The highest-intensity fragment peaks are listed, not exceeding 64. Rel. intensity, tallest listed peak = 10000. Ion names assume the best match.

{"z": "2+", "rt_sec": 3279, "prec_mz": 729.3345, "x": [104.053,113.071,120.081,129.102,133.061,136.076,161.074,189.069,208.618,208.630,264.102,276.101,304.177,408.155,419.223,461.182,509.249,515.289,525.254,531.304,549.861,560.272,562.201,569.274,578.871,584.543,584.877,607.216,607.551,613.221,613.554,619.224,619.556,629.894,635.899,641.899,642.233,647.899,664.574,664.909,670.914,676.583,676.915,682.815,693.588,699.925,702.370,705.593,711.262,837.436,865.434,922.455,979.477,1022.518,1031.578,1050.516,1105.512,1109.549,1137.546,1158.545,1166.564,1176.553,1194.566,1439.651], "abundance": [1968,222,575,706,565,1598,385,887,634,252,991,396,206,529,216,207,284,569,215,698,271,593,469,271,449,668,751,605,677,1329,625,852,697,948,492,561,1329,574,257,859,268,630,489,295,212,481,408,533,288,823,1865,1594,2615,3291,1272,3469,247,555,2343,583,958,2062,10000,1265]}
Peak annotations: 133.061: y2+ +GG, 264.102: y3+ +M, 408.155: y5+ +SG, 304.177: b2+ +FR, 531.304: b5+ +GGL, 702.370: b8+ +GGG, 865.434: b9+ +Y, 922.455: b10+ +G, 979.477: b11+ +G, 1050.516: b12+ +A, 1137.546: b13+ +S, 569.274: b13++, 1194.566: b14+ +G, 461.182: y6-H2O+, 560.272: b13-H2O++, 1176.553: b14-H2O+, 682.815: b16-H2O++, 837.436: a9+, 1022.518: a12+, 1109.549: a13+, 161.074: internal GM-CO, 189.069: internal GM, 276.101: internal SGM, 104.053: imm. M, 120.081: imm. F, 136.076: imm. Y
Call: FRGGLGGGYGGASGMGG (confidence 0.99)
Precursor mass error: +1.9 ppm
Protein match: Keratin, type II cytoskeletal 8 (KRT8, P05787)
Species: Homo sapiens
Residues whose order the peaks leave open: F1-R2, G3-L5

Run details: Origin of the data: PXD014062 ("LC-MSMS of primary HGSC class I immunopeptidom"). Organism of origin: Homo sapiens. Experimental condition: material: ovarian tumor tissue; clinical group: high-grade serous ovarian carcinoma; extract: MHC class I immunoprecipitated peptides (W6/32). The peptides were measured without protease digestion. Analysis was carried out on Q Exactive HF.